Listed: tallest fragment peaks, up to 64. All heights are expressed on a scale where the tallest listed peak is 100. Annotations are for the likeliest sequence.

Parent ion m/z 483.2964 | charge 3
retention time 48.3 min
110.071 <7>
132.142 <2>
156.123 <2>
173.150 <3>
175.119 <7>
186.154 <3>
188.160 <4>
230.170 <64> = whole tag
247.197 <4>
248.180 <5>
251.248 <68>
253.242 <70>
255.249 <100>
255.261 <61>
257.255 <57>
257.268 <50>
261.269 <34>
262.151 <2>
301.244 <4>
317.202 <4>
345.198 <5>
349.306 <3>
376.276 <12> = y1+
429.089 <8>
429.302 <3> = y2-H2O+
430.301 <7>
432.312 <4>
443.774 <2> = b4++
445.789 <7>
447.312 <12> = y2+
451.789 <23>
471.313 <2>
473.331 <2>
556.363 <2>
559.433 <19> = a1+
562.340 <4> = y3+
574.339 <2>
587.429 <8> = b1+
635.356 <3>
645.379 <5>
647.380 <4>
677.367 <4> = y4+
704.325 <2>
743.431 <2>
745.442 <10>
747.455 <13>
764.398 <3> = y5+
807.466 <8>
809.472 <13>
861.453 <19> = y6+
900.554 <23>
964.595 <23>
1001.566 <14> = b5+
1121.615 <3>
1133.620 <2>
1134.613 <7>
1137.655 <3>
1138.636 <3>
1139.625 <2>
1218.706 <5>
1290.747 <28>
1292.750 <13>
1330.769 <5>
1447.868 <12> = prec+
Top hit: [+229.1629]-K[+229.1629]PSN[+0.9840]DAK[+229.1629] 90%
Chemical formula: C55[13C]12H113N12[15N]3O19 | Theoretical neutral mass: 1446.8651 Da | Error: +1.6 ppm | Share of listed intensity explained: 19% | Backbone bonds with an ion: 6 of 6 | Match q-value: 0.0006 | From protein: Protein disulfide-isomerase A4 (A0A3Q2CL01) | Species: Cyprinodon variegatus | Order not fixed by the main ion series: none

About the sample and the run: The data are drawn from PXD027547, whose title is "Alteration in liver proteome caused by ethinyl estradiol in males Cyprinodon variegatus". Sample organism: Cyprinodon variegatus. Sample details: run type: fraction series; material: liver; sex: male; TMT mix: 5 ethinyl estradiol 100 ng/L pools and 5 solvent control (DMSO) pools; time: 7 days exposure. Digestion protease: trypsin. Instrument: LTQ Orbitrap Elite.